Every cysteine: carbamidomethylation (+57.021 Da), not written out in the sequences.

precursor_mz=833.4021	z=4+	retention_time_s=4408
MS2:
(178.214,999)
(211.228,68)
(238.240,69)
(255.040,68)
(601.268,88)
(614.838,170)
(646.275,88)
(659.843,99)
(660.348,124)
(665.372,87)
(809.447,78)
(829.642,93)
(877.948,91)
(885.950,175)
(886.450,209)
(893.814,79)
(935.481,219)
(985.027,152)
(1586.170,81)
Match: CPTDELSLTNCAVVNEK[+114.0429]DFQSGQHVIVR - 60%
Precursor neutral mass: 3329.579 Da
Marked peaks: {"885.950": "y14++", "886.450": "y14++ 13C", "935.481": "y15++", "985.027": "y16++"}

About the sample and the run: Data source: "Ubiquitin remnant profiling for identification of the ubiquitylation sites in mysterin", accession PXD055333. Origin (species): Homo sapiens. Peptides were generated by digestion with trypsin. The instrument in this experiment was Orbitrap Fusion Lumos; ions were fragmented by HCD.